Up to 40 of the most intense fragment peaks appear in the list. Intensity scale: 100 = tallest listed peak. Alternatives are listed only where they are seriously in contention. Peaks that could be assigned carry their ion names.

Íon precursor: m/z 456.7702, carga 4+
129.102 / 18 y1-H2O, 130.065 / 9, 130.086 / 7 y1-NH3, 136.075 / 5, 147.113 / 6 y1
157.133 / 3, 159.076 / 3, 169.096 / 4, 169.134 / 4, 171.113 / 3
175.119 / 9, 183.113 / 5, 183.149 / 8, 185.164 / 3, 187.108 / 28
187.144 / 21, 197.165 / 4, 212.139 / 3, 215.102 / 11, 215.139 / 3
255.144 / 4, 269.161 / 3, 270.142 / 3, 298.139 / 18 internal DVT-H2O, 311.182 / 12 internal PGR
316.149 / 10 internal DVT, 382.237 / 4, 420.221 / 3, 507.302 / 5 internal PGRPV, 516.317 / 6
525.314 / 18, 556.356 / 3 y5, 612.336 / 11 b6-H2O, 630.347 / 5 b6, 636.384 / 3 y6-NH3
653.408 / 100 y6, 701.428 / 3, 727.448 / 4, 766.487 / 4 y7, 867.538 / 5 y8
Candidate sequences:
1. KLASETIDVTLPGRPVK (0.90)
Molecular formula: C81H142N22O25
Calculated monoisotopic mass: 1823.0516 Da
Matched intensity: 55%
Bond coverage: 6 of 16
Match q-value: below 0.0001
Source protein: Phenylalanine--tRNA ligase alpha subunit (pheS, A0A0B6ANQ7)
Location: 87-103
Taxon: Priestia megaterium
Observed mass: 1823.052 Da
Residues the ladder does not order: K1-T6, I7-V9, G13-V16

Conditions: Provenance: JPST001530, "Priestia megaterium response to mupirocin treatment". The sample under study is from Priestia megaterium NBRC 15308 = ATCC 14581. Recorded for this sample: strain: NBRC 15308 (ATCC 14581). Proteins were proteolysed with trypsin. Spectra from Q Exactive.